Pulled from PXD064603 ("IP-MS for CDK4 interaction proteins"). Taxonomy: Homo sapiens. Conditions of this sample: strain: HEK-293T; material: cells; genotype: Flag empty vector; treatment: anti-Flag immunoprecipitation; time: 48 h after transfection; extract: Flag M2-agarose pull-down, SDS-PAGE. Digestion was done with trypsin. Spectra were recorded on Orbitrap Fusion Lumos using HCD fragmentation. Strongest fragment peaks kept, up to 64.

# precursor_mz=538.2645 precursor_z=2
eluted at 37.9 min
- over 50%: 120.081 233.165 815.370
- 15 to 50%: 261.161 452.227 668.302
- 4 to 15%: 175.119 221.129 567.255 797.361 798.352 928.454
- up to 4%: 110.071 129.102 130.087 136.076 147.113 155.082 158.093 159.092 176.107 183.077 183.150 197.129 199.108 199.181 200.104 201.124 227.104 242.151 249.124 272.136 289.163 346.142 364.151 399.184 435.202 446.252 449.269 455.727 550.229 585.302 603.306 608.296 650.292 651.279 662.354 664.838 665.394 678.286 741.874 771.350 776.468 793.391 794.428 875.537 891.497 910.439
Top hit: FLFTDYNR, secure
Theoretical neutral mass: 1074.5134 Da | Precursor mass error: +0.9 ppm | Matched intensity: 87% | Source protein: Kinase D-interacting substrate of 220 kDa (KIDINS220, Q9ULH0) | Residues: 597-604 | Organism: Homo sapiens | Observed mass: 1074.514 Da | Order not shown by the fragments: none
Assigned peaks: 815.370 is y6; 233.165 is a2; 120.081 is immonium F; 668.302 is y5; 261.161 is b2; 452.227 is y3; 567.255 is y4; 928.454 is y7; 797.361 is y6-H2O; 175.119 is y1; 798.352 is y6-NH3; 221.129 is internal FT-CO; 249.124 is internal FT; 136.076 is immonium Y; 399.184 is y6-H2O++; 272.136 is y2-NH3; 289.163 is y2; 364.151 is internal FTD; 435.202 is y3-NH3; 651.279 is y5-NH3; 455.727 is y7-H2O++; 550.229 is y4-NH3; 346.142 is internal FTD-H2O; 910.439 is y7-H2O; 650.292 is y5-H2O; 158.093 is y1-NH3